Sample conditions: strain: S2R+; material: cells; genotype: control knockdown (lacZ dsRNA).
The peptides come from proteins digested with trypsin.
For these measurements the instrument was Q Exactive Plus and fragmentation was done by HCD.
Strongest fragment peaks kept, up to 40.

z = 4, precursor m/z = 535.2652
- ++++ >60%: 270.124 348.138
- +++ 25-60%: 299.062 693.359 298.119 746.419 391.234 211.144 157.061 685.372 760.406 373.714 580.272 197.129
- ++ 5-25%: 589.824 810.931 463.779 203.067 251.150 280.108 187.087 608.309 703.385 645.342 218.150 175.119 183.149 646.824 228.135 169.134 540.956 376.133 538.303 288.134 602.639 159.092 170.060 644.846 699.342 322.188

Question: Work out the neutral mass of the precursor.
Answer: Applying (m/z − 1.00728) × 4 yields 2137.032 Da.

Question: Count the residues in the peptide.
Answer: Length: 17 residues.

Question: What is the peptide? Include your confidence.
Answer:
  EWSDTNVQHDIKFFPFK	0.99

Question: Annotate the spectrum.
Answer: 159.092 imm. W, 288.134 a2, 298.119 b2-H2O, 391.234 y3, 463.779 y7 2+, 538.303 y4, 540.956 y13 3+, 589.824 y9 2+, 608.309 y15 3+, 644.846 y10-H2O 2+, 645.342 y10-NH3 2+, 685.372 y5, 703.385 y11 2+, 760.406 y12 2+, 810.931 y13 2+

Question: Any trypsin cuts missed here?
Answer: Cleavage did not occur after K12; the total is 1.

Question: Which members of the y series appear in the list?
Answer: y3, y4, y5, y7, y9, y11, y12, y13 and y15.